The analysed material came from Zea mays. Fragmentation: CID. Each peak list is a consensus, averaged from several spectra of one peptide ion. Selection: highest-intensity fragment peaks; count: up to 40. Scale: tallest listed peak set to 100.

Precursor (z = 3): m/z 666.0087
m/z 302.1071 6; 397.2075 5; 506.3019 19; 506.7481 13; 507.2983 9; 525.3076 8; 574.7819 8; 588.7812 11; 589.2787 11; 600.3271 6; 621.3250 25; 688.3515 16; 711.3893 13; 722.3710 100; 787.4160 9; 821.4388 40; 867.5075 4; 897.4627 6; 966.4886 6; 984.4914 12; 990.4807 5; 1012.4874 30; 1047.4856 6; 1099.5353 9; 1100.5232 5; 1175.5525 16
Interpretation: KPWLWWDYVTDFAIR
P(correct): 0.99
Modifications: none; Bonds covered: 8 of 14; Order not fixed by the main ion series: K1-L4, F12-R15
Annotation: 722.3710 y6, 821.4388 y7, 1012.4874 b7, 621.3250 y5, 506.3019 y4, 1175.5525 b8, 711.3893 b5, 506.7481 b7(2+), 984.4914 y8, 507.2983 b4-18, 1099.5353 y9, 525.3076 b4, 302.1071 internal WD, 897.4627 b6, 966.4886 y8-18, 1100.5232 y9 iso1